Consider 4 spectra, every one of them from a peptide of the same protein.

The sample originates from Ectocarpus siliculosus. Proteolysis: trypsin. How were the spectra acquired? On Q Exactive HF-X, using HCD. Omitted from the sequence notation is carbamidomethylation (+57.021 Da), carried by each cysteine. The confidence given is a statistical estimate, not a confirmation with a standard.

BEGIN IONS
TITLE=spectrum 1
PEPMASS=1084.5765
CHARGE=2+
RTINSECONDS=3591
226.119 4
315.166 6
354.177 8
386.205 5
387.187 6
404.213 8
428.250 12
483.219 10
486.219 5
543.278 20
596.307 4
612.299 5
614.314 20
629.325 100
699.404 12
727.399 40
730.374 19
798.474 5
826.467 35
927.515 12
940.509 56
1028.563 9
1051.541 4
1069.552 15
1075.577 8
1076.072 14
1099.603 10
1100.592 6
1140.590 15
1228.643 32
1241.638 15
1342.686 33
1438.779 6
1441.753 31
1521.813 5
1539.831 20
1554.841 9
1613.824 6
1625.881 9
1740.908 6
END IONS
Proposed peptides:
* KGEIDAIVTTAEPLTPQQEK [almost certain]
Marked peaks:
- y(5), 629.325
- y(8), 940.509
- b(7), 727.399
- b(8), 826.467
- y(12), 1342.686
- b(12), 1228.643
- y(13), 1441.753
- b(15), 1539.831
- b(5), 543.278
- b(6), 614.314
- y(6), 730.374
- y(11), 1241.638
- y(10), 1140.590
- y(9), 1069.552
- precursor-NH3^2+, 1076.072
- b(9), 927.515
- a(7), 699.404
- b(4), 428.250
- b(11), 1099.603
- internal-PQQE, 483.219
- y(14), 1554.841
- b(10), 1028.563
- y(15), 1625.881
- precursor-H2O^2+, 1075.577
- internal-PQQ, 354.177
- y(3), 404.213
- b(14), 1438.779
- b(3), 315.166
- y(16), 1740.908
- y(3)-NH3, 387.187
- b(15)-H2O, 1521.813
- y(3)-H2O, 386.205
- y(5)-NH3, 612.299
- a(8), 798.474
- y(9)-H2O, 1051.541
- internal-PQ, 226.119
- b(6)-H2O, 596.307

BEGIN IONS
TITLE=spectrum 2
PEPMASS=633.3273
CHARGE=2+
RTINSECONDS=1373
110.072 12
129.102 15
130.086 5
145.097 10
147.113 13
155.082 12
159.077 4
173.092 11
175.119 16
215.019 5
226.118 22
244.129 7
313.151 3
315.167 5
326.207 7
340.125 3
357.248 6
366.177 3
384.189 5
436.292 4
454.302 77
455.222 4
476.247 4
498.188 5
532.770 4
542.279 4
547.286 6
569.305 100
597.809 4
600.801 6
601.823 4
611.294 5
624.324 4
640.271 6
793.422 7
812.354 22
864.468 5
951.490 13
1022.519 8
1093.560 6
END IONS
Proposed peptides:
* ATAASASHDPPLK [almost certain]
Marked peaks:
- y(4), 454.302
- b(9), 812.354
- b(3)-H2O, 226.118
- y(1)-H2O, 129.102
- y(1), 147.113
- y(9), 951.490
- b(2)-H2O, 155.082
- imm. H, 110.072
- b(2), 173.092
- a(2), 145.097
- y(10), 1022.519
- b(3), 244.129
- y(7), 793.422
- y(11), 1093.560
- y(11)^2+, 547.286
- y(3), 357.248
- y(1)-NH3, 130.086
- b(4), 315.167
- b(5)-H2O, 384.189
- y(12)^2+, 597.809
- y(9)^2+, 476.247
- precursor-H2O^2+, 624.324
- internal-AS, 159.077
- y(4)-H2O, 436.292
- b(6)-H2O, 455.222
- internal-SHD, 340.125

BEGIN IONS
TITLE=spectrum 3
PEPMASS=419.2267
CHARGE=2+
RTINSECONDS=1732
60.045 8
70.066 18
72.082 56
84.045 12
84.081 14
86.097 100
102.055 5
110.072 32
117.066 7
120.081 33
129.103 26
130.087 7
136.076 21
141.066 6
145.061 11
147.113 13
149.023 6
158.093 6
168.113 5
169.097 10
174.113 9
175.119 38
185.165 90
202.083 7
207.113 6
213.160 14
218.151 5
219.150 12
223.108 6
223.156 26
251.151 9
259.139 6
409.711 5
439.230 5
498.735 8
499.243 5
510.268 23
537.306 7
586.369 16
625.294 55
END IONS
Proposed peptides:
* VIDAYTR [highly likely]
Marked peaks:
- imm. L/I, 86.097
- a(2), 185.165
- imm. V, 72.082
- y(5), 625.294
- y(1), 175.119
- y(4), 510.268
- imm. Y, 136.076
- b(2), 213.160
- y(1)-NH3, 158.093
- y(2)-NH3, 259.139
- y(3), 439.230

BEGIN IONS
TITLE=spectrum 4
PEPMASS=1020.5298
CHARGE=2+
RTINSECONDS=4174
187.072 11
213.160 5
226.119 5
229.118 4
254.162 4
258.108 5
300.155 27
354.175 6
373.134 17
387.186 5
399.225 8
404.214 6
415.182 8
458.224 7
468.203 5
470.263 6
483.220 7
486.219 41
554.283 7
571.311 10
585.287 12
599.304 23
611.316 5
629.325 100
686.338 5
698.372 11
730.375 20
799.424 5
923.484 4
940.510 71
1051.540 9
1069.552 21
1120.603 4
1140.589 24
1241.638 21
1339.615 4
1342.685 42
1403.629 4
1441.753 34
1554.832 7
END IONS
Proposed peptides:
* GEIDAIVTTAEPLTPQQEK [almost certain]
Marked peaks:
- y(5), 629.325
- y(8), 940.510
- y(12), 1342.685
- b(5), 486.219
- y(13), 1441.753
- b(3), 300.155
- y(10), 1140.589
- b(6), 599.304
- y(11), 1241.638
- y(9), 1069.552
- y(6), 730.375
- b(2), 187.072
- b(7), 698.372
- a(6), 571.311
- y(9)-H2O, 1051.540
- b(4), 415.182
- internal-DAIV, 399.225
- internal-PQQE, 483.220
- a(5), 458.224
- y(14), 1554.832
- internal-PQQ, 354.175
- y(3), 404.214
- internal-PQ, 226.119
- b(8), 799.424
- y(5)-H2O, 611.316
- internal-QE, 258.108
- y(3)-NH3, 387.186
- internal-IV, 213.160
- y(8)-NH3, 923.484
- internal-ID, 229.118

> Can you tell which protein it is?
ATP synthase O subunit, mitochondrial (Esi_0136_0068, D7FJT6).

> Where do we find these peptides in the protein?
ATAASASHDPPLK (113-125), VIDAYTR (218-224), KGEIDAIVTTAEPLTPQQEK (230-249), GEIDAIVTTAEPLTPQQEK (231-249).

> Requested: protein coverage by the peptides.
40 of 309 residues; coverage 13%.